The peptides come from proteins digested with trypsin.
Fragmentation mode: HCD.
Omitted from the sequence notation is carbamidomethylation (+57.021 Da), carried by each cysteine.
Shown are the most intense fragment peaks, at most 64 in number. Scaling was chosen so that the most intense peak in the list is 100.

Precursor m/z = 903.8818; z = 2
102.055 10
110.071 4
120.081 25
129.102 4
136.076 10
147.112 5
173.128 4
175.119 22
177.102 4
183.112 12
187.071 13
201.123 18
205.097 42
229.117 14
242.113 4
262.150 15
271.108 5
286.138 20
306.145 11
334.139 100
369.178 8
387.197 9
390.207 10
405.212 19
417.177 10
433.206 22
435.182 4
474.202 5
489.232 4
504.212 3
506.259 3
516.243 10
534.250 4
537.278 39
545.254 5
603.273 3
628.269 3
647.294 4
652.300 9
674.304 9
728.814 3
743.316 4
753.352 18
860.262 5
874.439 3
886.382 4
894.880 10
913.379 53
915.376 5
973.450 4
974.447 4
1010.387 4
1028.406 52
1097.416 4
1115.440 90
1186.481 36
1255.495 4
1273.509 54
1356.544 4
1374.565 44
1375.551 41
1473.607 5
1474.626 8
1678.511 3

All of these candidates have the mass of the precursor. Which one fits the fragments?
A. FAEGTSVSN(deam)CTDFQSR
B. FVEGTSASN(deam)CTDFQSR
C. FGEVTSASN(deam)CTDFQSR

C, which is FGEVTSASN(deam)CTDFQSR.

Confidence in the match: 99%
Annotated peaks: 175.119 is y1, 262.150 is y2, 390.207 is y3, 537.278 is y4, 652.300 is y5, 753.352 is y6, 913.379 is y7, 1028.406 is y8, 1115.440 is y9, 1186.481 is y10, 1273.509 is y11, 1374.565 is y12, 1473.607 is y13, 205.097 is b2, 334.139 is b3, 433.206 is b4, 534.250 is b5, 1010.387 is y8-H2O, 1097.416 is y9-H2O, 1255.495 is y11-H2O, 1356.544 is y12-H2O, 516.243 is b5-H2O, 603.273 is b6-H2O, 674.304 is b7-H2O, 177.102 is a2, 306.145 is a3, 405.212 is a4, 506.259 is a5, 894.880 is prec-H2O^2, 173.128 is internal VT-CO, 183.112 is internal VT-H2O, 187.071 is internal GE, 201.123 is internal VT, 229.117 is internal EV, 286.138 is internal GEV, 102.055 is imm E, 120.081 is imm F